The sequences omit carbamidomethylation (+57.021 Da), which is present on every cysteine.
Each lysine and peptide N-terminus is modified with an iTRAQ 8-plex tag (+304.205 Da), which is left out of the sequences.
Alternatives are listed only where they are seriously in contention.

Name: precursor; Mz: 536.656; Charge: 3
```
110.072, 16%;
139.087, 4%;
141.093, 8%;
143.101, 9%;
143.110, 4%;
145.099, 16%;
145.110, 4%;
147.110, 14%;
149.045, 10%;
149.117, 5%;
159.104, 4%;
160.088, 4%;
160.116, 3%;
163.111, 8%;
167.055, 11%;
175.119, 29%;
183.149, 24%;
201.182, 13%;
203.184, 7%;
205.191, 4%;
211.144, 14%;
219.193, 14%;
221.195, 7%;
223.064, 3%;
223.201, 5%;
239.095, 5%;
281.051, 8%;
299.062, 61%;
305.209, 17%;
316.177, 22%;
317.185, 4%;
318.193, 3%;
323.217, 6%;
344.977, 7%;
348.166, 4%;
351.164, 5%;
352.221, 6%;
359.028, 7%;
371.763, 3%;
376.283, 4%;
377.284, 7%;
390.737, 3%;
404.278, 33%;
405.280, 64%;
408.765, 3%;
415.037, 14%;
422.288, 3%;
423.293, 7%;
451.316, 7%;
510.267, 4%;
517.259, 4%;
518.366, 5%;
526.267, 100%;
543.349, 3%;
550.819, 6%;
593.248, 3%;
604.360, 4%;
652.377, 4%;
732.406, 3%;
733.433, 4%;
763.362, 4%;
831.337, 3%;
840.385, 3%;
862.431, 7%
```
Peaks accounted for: none
Proposed peptides: not identified
Precursor neutral mass: 1606.946 Da

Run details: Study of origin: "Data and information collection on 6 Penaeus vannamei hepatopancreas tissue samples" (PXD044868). The sample was obtained from Penaeus vannamei. Conditions of this sample: material: hepatopancreas; treatment: white spot syndrome virus infection; time: 12 h post infection. Protease for the digest: trypsin. For these measurements the instrument was Q Exactive HF.